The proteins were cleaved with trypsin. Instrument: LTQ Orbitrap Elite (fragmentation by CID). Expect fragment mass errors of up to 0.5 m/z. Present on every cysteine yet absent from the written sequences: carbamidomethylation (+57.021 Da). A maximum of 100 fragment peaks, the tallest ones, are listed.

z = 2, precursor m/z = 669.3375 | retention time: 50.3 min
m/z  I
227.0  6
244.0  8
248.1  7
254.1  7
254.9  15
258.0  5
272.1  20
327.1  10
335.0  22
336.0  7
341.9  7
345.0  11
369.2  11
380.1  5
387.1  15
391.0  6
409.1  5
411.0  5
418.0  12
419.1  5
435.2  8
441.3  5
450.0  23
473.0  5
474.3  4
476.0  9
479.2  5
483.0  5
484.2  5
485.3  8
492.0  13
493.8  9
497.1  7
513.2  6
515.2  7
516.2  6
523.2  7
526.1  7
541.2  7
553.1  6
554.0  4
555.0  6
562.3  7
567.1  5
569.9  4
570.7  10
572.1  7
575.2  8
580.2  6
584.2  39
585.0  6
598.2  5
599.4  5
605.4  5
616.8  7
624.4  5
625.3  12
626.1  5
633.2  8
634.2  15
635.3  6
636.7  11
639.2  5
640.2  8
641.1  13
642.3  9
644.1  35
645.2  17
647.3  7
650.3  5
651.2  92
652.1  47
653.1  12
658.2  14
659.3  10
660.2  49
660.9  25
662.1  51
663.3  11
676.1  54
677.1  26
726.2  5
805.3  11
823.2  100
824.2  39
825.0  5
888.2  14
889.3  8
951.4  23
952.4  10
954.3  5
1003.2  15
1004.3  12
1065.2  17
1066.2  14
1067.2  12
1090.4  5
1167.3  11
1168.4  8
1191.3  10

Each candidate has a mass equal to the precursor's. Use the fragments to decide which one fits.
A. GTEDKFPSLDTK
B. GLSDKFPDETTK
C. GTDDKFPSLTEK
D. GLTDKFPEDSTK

D - GLTDKFPEDSTK. Ion types: b and y; matched: 7 for A, 10 for B, 3 for C and 20 for D.

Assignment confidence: 0.99
Annotated peaks: a3+ 244.0 | y2+ 248.1 | b3+ 272.1 | y3+ 335.0 | b4+ 387.1 | y4+ 450.0 | y8++ 476.0 | b5-H2O+ 497.1 | b5+ 515.2 | y10++ 584.2 | b6-H2O+ 644.1 | y6-H2O+ 658.2 | precursor-H2O++ 660.2 | b6+ 662.1 | b6+ isotope 663.3 | y6+ 676.1 | y6+ isotope 677.1 | y7+ 823.2 | y7+ isotope 824.2 | b8+ 888.2 | b8+ isotope 889.3 | y8+ 951.4 | y8+ isotope 952.4 | b9+ 1003.2 | b9+ isotope 1004.3 | b10+ 1090.4 | y10+ 1167.3 | y10+ isotope 1168.4 | b11+ 1191.3